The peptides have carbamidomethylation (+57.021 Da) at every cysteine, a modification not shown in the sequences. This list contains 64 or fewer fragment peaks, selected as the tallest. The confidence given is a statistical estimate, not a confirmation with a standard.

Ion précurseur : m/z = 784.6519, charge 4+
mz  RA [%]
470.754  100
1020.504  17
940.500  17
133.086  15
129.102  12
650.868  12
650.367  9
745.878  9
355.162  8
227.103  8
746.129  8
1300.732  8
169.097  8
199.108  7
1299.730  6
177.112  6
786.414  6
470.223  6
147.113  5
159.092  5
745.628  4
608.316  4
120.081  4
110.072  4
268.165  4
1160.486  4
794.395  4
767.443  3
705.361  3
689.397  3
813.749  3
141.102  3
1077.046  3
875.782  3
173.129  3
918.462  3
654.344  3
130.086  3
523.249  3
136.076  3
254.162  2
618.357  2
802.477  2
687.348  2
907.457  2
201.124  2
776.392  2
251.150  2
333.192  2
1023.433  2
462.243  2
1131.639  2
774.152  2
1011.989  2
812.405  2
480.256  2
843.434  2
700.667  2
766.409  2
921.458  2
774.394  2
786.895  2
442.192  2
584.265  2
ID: (carb)-IPEQSVLLLHACAHNPTGVDPRPEQWK
Match probability: 90%
Chemical formula: C138H215N41O41S; Share of listed intensity explained: 61%; Cleavages seen: 10 of 26; Taxon: Homo sapiens
Ion assignments: 110.072 is imm(H), 129.102 is a1, 130.086 is y1-NH3, 147.113 is y1, 159.092 is imm(W), 199.108 is internal-PT, 227.103 is internal-PE, 251.150 is internal-LH, 254.162 is internal-PR, 333.192 is y2, 355.162 is internal-PEQ, 442.192 is internal-PEQS, 462.243 is y7-NH3^2, 470.223 is internal-PTGVD, 470.754 is y7^2, 480.256 is internal-PRPE, 608.316 is internal-PRPEQ, 654.344 is internal-PEQSVL, 687.348 is y5, 700.667 is y18^3, 705.361 is y12^2, 745.628 is y26^4, 745.878 is y26^4 13C, 746.129 is y26^4 13C2, 794.395 is internal-PRPEQW, 813.749 is y21^3, 875.782 is y23^3, 918.462 is y24^3, 940.500 is y7

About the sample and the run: Sample source (organism): Homo sapiens. Experimental condition: material: cell line; strain: KURAMOCHI. Enzyme used for proteolysis: trypsin. Frag. method: HCD.